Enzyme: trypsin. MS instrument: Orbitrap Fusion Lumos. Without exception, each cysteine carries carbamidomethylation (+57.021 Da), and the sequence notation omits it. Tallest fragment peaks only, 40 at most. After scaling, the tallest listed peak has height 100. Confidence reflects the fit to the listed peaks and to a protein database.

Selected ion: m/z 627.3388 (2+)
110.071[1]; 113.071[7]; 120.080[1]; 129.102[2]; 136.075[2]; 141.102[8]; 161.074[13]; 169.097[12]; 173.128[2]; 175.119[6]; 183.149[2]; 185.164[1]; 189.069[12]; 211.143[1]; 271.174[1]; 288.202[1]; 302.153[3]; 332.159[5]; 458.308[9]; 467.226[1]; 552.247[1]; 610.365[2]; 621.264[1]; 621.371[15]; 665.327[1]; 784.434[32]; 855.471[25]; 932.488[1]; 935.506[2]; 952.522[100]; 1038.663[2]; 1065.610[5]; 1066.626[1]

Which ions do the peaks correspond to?
mz,ion
136.075,immonium Y
141.102,int PA-CO
161.074,a2
169.097,int PA
175.119,y1
183.149,int LP-CO
189.069,b2
211.143,int LP
271.174,y2-NH3
288.202,y2
302.153,b3
332.159,int PAY
458.308,y4
552.247,int PAYYG
621.371,y5
665.327,int PAYYGI
784.434,y6
855.471,y7
935.506,y8-NH3
952.522,y8
1065.610,y9

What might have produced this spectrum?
{"GMLPAYYGILR": "99%"}